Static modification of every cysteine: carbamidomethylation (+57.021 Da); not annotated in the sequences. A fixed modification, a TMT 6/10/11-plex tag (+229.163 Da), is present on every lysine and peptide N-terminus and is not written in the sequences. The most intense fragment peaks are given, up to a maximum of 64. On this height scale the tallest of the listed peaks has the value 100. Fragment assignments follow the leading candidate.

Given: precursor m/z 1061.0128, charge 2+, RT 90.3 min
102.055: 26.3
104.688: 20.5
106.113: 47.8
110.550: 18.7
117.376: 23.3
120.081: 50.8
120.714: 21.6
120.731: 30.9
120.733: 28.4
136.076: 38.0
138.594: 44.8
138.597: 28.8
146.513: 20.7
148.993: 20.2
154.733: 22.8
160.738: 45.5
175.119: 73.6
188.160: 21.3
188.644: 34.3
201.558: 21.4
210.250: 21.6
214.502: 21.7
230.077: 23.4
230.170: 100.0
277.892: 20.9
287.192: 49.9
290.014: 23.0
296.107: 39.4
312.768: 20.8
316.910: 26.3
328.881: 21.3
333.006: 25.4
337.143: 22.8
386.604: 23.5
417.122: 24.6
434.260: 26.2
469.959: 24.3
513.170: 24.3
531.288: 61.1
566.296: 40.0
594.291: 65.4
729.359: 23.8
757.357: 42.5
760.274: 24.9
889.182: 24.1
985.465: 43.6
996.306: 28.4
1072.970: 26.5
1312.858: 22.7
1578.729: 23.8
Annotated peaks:
175.119: y1 +R
531.288: y4 +NLE
287.192: b1 +G
434.260: b2 +F
594.291: b3 +C
757.357: b4 +Y
985.465: b6 +VE
566.296: a3
729.359: a4
102.055: imm(E)
120.081: imm(F)
136.076: imm(Y)
230.170: tag ion
Peptide: GFCYVEFETLDNLER
Confidence: 99%
Precursor mass error: +1.1 ppm

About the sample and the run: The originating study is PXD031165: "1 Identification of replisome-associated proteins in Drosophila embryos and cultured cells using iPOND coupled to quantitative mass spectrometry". The sample comes from Drosophila melanogaster. Sample conditions: material: whole embryos; time: 3-5 h after egg laying (post-MZT); extract: iPOND streptavidin pull-down of EdU-labelled nascent chromatin; multiplexed conditions: EdU pulse and thymidine chase replicates. The peptides result from digestion with trypsin. How were the ions fragmented? By HCD.